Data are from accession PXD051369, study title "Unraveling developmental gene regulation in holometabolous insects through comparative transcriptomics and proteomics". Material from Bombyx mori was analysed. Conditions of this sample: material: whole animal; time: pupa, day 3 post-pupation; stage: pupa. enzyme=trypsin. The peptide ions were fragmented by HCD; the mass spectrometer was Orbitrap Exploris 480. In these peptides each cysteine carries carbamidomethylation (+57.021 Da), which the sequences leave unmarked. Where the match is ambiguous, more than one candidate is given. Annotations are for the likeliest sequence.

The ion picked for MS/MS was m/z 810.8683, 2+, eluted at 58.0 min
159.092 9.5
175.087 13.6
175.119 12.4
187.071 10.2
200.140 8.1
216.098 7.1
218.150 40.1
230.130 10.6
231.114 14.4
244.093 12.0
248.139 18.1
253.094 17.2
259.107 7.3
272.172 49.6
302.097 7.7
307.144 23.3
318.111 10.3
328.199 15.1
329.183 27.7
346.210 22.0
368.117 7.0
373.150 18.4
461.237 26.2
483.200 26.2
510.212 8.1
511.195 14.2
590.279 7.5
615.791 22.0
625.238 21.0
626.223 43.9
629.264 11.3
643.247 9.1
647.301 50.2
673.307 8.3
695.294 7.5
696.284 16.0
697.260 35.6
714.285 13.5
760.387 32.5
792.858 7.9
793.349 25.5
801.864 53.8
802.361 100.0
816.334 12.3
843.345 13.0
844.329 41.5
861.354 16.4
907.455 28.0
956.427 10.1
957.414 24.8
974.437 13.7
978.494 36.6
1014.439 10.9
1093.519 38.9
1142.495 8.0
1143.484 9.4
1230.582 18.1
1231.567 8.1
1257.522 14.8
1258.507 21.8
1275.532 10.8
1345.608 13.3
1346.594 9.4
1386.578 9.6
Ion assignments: 218.150 (y2 +AK) | 346.210 (y3 +Q) | 461.237 (y4 +D) | 590.279 (y5 +E) | 647.301 (y6 +G) | 760.387 (y7 +L) | 907.455 (y8 +F) | 978.494 (y9 +A) | 1093.519 (y10 +D) | 1230.582 (y11 +H) | 615.791 (y11^2) | 1345.608 (y12 +D) | 673.307 (y12^2) | 643.247 (b5) | 714.285 (b6 +A) | 861.354 (b7 +F) | 974.437 (b8 +L) | 1275.532 (b11 +GED) | 200.140 (y2-18) | 328.199 (y3-18) | 329.183 (y3-17) | 259.107 (b2-17) | 373.150 (b3-18) | 510.212 (b4-18) | 511.195 (b4-17) | 625.238 (b5-18) | 626.223 (b5-17) | 696.284 (b6-18) | 697.260 (b6-17) | 843.345 (b7-18) | 844.329 (b7-17) | 956.427 (b8-18) | 957.414 (b8-17) | 1014.439 (b9-17) | 1142.495 (b10-18) | 1143.484 (b10-17) | 1257.522 (b11-18) | 1258.507 (b11-17) | 629.264 (b11-18^2) | 1386.578 (b12-17) | 248.139 (a2) | 801.864 (p-18^2) | 802.361 (p-17^2) | 187.071 (internal-DA) | 216.098 (internal-DQ-28) | 244.093 (internal-DQ) | 253.094 (internal-DH) | 302.097 (internal-GED)
Top hit: QFDHDAFLGEDQAK (99%)
Mods: none
Error: +0.3 ppm
Intensity explained: 81%
Cleavages seen: 11 of 13
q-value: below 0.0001
Order not shown by the fragments: Q1-F2, A13-K14